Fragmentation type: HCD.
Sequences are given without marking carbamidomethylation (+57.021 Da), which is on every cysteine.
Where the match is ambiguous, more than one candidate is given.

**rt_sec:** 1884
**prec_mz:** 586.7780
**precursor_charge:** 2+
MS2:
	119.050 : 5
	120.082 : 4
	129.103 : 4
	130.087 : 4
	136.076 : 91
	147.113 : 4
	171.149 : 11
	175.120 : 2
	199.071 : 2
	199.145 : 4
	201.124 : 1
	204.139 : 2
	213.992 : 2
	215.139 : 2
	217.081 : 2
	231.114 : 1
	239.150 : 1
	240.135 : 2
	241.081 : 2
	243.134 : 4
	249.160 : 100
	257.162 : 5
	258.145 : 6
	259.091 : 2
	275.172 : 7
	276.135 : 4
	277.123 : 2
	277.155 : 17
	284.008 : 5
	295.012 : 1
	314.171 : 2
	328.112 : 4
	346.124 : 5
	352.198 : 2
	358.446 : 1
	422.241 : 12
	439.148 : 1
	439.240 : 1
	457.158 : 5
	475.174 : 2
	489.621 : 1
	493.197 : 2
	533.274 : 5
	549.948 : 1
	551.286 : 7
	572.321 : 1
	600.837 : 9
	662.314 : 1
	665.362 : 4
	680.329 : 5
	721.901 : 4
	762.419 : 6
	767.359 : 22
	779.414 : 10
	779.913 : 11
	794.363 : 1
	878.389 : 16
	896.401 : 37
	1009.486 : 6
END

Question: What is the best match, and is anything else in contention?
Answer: YLESEEFQK (0.99)

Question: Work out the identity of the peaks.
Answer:
- 249.160: a2
- 136.076: imm. Y
- 896.401: y7
- 767.359: y6
- 277.155: b2
- 878.389: y7-H2O
- 422.241: y3
- 551.286: y4
- 275.172: y2
- 258.145: y2-NH3
- 1009.486: y8
- 533.274: y4-H2O
- 257.162: y2-H2O
- 346.124: ESE internal
- 680.329: y5
- 147.113: y1
- 129.103: y1-H2O
- 243.134: LE internal
- 130.087: y1-NH3
- 276.135: FQ internal
- 120.082: imm. F
- 328.112: ESE-H2O internal
- 199.071: ES-H2O internal
- 215.139: LE-CO internal
- 493.197: SEEF internal
- 217.081: ES internal
- 662.314: y5-H2O

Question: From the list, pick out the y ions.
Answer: y1, y2, y3, y4, y5, y6, y7 and y8.